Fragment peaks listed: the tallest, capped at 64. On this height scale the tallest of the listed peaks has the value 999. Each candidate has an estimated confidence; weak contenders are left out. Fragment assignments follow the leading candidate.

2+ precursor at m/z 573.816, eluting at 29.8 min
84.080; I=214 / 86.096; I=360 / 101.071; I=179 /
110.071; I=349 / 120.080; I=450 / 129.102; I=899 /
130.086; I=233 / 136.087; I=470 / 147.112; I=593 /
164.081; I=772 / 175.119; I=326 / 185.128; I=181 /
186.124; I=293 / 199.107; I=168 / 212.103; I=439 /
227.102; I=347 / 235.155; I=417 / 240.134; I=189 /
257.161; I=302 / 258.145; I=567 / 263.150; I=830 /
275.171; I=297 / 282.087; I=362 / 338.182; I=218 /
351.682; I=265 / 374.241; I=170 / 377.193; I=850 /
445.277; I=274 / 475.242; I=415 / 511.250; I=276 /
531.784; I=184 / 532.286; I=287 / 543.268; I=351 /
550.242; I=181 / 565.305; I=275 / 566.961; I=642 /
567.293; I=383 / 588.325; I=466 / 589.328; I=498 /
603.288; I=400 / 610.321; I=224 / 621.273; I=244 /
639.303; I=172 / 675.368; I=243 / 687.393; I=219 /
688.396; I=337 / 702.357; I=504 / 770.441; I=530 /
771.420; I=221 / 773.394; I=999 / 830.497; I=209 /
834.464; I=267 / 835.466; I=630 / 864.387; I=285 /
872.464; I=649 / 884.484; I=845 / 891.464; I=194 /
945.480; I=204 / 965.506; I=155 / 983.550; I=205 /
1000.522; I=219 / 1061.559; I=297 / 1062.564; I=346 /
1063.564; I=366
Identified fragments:
y1 +K: 147.112
y2 +Q: 275.171
y3 +V: 374.241
y4 +A: 445.277
y7 +PEV: 770.441
y8 +N: 884.484
y9 +V: 983.550
b1 +(+26)-H: 164.081
b2 +V: 263.150
b3 +N: 377.193
b5 +PE: 603.288
b6 +V: 702.357
b6²⁺: 351.682
b7 +A: 773.394
b8 +V: 872.464
b9 +Q: 1000.522
y1-H2O: 129.102
y1-NH3: 130.086
y2-H2O: 257.161
y2-NH3: 258.145
a1: 136.087
a2: 235.155
precursor-NH3²⁺: 565.305
internal PE-CO: 199.107
internal NP: 212.103
internal PE: 227.102
imm. K-NH3: 84.080
imm. Q: 101.071
imm. H: 110.071
Best hit: (+26)-HVNPEVAVQK
Estimated probability: 0.85
Mods: an acetaldehyde adduct on the N-terminus; Monoisotopic mass: 1145.6193 Da; Explained intensity: 55%; Cleavages seen: 8 of 9; Order not fixed by the main ion series: P4-E5

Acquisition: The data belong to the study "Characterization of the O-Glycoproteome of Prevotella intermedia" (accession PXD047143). The sample is from Prevotella intermedia ATCC 25611 = DSM 20706. Experimental condition: strain: ATCC 25611. Digestion protease: trypsin. Tandem mass spectra were obtained on Orbitrap Fusion Lumos.